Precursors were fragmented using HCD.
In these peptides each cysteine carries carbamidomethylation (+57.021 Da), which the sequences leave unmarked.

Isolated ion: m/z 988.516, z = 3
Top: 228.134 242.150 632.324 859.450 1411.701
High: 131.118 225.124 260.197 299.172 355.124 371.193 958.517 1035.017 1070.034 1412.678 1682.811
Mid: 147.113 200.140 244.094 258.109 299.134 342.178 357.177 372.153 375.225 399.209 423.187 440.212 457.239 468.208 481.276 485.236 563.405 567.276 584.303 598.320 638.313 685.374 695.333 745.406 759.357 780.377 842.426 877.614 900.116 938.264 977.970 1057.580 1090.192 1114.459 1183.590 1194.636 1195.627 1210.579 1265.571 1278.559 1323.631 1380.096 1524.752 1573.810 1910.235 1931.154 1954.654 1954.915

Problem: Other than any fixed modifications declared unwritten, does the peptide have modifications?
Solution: No.

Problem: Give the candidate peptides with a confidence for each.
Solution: IQENLNLALNSASAIGCHVVNIGAEDLK - 99%

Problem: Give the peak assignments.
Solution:
| m/z | ion |
|---|---|
| 147.113 | y1+ |
| 200.140 | NL-CO internal |
| 225.124 | b2-NH3+ |
| 228.134 | NL internal |
| 242.150 | b2+ |
| 244.094 | EN internal |
| 258.109 | QE internal |
| 260.197 | y2+ |
| 299.172 | NLA internal |
| 342.178 | NLN internal |
| 357.177 | ENL internal |
| 371.193 | b3+ |
| 372.153 | QEN internal |
| 375.225 | y3+ |
| 457.239 | a4+ |
| 468.208 | b4-NH3+ |
| 485.236 | b4+ |
| 598.320 | b5+ |
| 632.324 | y6+ |
| 695.333 | b6-NH3+ |
| 745.406 | y7+ |
| 842.426 | y8-NH3+ |
| 859.450 | y8+ |
| 958.517 | y9+ |
| 977.970 | y19++ |
| 1057.580 | y10+ |
| 1070.034 | y21++ |
| 1183.590 | y23++ |
| 1194.636 | y11+ |
| 1411.701 | y13+ |

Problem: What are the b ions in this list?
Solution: b2, b3, b4 and b5.